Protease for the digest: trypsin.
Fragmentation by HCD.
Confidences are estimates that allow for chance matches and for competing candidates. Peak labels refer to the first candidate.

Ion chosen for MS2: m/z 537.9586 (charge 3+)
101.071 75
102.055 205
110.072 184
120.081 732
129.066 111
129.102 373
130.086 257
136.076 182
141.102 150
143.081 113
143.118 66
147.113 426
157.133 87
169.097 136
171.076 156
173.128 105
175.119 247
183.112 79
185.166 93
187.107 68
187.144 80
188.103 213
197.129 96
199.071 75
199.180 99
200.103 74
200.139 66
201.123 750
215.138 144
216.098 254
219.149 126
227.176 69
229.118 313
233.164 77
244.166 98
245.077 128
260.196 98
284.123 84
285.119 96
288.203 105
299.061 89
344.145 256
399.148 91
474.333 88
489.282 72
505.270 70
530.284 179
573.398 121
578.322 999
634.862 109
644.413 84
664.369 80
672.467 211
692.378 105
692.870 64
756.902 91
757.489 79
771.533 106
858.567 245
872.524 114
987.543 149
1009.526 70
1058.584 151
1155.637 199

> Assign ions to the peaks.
{"y1": 147.113, "y5": 644.413, "y6": 757.489, "y7": 872.524, "y8": 987.543, "y9": 1058.584, "y10": 1155.637, "y10++": 578.322, "y11++": 634.862, "y12++": 692.378, "y13++": 756.902, "b2": 229.118, "b3": 344.145, "y1-H2O": 129.102, "y1-NH3": 130.086, "a2": 201.123, "internal PAD": 284.123, "internal PADD": 399.148, "imm. E": 102.055}

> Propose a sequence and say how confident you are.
{"VEDLPADDILRVEK": "99%"}

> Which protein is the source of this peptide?
Dysferlin (DYSF, O75923), residues 572 to 585.

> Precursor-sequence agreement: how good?
The computed m/z is 537.9578; the error is therefore +1.5 ppm.